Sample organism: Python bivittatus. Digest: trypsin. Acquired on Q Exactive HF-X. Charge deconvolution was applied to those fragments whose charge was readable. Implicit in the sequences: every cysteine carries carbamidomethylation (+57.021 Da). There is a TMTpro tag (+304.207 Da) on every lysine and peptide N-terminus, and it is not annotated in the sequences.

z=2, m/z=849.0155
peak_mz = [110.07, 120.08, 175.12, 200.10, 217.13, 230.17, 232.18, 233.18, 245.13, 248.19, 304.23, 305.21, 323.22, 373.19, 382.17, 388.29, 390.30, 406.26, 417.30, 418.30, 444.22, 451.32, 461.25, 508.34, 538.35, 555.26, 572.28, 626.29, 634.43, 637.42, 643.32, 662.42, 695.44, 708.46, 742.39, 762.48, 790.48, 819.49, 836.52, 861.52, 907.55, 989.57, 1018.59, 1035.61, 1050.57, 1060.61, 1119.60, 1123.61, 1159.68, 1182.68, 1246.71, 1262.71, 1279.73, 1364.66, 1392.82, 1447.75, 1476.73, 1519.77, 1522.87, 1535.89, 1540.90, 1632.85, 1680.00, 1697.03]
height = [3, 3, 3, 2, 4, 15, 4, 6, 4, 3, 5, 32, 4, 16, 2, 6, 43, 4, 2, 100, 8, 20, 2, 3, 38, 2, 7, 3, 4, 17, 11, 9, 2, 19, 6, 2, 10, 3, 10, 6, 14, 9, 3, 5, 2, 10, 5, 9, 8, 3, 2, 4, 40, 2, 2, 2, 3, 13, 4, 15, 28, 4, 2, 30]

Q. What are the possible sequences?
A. LPFQAQAVSK, probability 99%

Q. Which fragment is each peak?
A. [(120.08, "immonium F"), (200.10, "int QA"), (217.13, "int PF-28"), (245.13, "int PF"), (305.21, "intact tag"), (373.19, "int PFQ"), (390.30, "a1"), (418.30, "b1"), (444.22, "int PFQA"), (451.32, "y1"), (538.35, "y2"), (572.28, "int PFQAQ"), (634.43, "a3"), (637.42, "y3"), (643.32, "int PFQAQA"), (662.42, "b3"), (708.46, "y4"), (762.48, "a4"), (790.48, "b4"), (819.49, "y5-17"), (836.52, "y5"), (861.52, "b5"), (907.55, "y6"), (989.57, "b6"), (1018.59, "y7-17"), (1035.61, "y7"), (1060.61, "b7"), (1159.68, "b8"), (1182.68, "y8"), (1246.71, "b9"), (1262.71, "y9-17"), (1279.73, "y9"), (1697.03, "parent")]

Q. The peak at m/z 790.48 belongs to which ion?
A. m/z: 790.48 | Ion: b4 | Description: the first 4 residues (LPFQ), charge 1+